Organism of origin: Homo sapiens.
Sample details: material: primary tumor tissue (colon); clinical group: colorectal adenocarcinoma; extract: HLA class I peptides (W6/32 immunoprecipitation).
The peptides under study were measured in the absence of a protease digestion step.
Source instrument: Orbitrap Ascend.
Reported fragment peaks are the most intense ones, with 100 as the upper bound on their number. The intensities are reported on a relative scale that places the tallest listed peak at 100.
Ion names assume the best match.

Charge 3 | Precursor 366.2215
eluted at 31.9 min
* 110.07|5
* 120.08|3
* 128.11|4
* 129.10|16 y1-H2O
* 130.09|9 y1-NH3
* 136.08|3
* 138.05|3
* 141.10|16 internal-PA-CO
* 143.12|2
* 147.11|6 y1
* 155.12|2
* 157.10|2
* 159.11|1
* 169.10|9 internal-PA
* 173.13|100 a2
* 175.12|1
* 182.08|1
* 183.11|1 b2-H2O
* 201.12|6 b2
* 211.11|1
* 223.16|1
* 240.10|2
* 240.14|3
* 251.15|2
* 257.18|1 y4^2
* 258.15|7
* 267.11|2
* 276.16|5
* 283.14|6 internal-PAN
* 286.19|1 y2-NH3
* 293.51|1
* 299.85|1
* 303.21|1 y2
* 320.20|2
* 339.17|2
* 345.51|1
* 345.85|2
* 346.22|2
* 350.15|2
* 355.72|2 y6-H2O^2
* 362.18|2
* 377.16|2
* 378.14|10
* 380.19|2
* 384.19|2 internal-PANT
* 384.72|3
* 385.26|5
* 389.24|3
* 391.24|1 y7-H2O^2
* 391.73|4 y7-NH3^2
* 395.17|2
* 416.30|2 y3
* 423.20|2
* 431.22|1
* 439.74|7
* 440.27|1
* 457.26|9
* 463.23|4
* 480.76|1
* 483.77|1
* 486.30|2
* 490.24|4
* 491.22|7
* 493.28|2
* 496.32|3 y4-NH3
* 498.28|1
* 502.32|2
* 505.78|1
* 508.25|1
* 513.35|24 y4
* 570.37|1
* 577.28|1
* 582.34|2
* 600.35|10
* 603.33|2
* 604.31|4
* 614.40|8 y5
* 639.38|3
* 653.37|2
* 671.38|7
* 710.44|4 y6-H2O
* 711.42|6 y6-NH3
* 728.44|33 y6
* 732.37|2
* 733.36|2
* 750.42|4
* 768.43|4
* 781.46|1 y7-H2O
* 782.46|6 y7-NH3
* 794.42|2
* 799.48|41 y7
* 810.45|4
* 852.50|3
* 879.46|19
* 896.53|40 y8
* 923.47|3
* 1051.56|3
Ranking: {"SLPANTPLRK": "99%"}
PTMs: none; Share of listed intensity explained: 61%; Protein match: Cell division cycle-associated protein 2 (CDCA2, Q69YH5); Species: Homo sapiens; Order not shown by the fragments: S1-L2
Further peaks fit a co-eluting peptide: TVQEHLIEK/3 at m/z 366.21, with 276.16 is y2; 389.24 is y3; 502.32 is y4; 639.38 is y5; 768.43 is y6